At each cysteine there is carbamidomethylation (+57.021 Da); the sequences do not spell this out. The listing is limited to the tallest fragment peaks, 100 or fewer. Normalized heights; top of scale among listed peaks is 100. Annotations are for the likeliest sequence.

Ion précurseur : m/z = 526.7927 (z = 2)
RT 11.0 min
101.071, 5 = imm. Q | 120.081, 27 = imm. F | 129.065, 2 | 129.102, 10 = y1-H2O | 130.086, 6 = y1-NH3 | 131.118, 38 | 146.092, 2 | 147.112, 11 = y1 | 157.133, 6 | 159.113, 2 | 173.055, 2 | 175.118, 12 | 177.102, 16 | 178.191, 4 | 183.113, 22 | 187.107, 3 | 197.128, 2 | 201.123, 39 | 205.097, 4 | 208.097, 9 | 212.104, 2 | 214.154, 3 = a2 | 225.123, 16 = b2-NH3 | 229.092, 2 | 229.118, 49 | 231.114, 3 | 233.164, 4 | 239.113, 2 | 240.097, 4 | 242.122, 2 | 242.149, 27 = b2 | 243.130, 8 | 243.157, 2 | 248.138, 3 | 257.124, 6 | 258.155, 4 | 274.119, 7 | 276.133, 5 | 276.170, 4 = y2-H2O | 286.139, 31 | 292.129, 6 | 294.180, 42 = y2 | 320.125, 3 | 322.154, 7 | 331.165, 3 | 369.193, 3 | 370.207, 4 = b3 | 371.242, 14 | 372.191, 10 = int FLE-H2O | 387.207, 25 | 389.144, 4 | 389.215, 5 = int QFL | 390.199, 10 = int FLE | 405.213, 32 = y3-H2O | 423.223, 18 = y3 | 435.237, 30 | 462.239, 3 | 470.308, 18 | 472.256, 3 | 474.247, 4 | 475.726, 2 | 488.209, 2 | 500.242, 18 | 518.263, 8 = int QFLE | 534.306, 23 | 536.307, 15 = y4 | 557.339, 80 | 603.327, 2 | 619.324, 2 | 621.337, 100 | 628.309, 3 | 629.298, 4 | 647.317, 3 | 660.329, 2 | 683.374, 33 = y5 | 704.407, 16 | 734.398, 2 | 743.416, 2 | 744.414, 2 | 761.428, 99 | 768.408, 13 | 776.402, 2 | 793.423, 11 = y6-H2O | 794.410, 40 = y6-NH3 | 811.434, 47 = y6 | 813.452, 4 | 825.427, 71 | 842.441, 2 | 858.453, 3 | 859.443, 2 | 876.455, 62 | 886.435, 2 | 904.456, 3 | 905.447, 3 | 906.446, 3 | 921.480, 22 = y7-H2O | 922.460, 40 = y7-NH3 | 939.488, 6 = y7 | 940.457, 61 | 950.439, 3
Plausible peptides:
1. LQQFLEFK: confident
Mass error: +0.6 ppm; Order taken from the database: none

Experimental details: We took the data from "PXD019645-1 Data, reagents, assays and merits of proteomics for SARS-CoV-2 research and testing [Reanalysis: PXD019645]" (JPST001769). Protease: trypsin. The instrument in this experiment was Orbitrap Fusion Lumos.